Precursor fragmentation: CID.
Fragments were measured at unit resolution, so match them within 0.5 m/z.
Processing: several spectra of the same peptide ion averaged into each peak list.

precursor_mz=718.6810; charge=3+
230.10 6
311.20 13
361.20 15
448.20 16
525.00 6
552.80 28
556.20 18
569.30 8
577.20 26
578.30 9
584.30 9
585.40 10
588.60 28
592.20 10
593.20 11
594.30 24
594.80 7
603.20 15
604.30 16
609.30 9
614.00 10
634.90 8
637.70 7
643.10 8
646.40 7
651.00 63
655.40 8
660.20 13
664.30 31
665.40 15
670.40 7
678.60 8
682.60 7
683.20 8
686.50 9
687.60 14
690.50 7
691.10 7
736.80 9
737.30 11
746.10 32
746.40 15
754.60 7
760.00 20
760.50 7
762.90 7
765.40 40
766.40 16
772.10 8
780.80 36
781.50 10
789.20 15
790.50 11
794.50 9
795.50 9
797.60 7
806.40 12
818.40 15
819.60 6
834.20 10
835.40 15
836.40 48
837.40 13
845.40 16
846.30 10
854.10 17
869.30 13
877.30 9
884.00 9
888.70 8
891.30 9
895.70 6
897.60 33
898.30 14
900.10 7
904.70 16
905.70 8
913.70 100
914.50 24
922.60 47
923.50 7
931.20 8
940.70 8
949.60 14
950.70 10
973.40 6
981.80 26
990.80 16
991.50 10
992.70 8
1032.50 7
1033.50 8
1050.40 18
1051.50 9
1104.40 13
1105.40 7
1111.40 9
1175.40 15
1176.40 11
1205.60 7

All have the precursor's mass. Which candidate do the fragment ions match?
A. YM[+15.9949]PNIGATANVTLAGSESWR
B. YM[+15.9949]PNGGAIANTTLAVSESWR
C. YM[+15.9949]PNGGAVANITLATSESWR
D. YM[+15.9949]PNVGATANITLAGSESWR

Final answer: C, YM[+15.9949]PNGGAVANITLATSESWR. Compare the matched b and y ions: 12 for A, 11 for B, 16 for C and 8 for D.

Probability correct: 0.99
Peak annotations: y2 = 361.20; y3 = 448.20; y4 = 577.20; y5 = 664.30; y6 = 765.40; y7 = 836.40; y8 = 949.60; y9 = 1050.40; y14^2 = 760.00; y18^2 = 922.60; b8 = 806.40; b9 = 877.30; b10 = 991.50; b11 = 1104.40; b11^2 = 552.80; b12 = 1205.60; b12^2 = 603.20; b15^2 = 746.10; b17^2 = 854.10; b18^2 = 897.60; y7-H2O = 818.40; y9-H2O = 1032.50; y9-NH3 = 1033.50; b10-H2O = 973.40; b12-H2O^2 = 594.30; b13-H2O^2 = 651.00; b14-H2O^2 = 686.50; y4 13C = 578.30; y5 13C = 665.40; y6 13C = 766.40; y7-H2O 13C = 819.60; y7 13C = 837.40; y8 13C = 950.70; y9 13C = 1051.50; b11 13C = 1105.40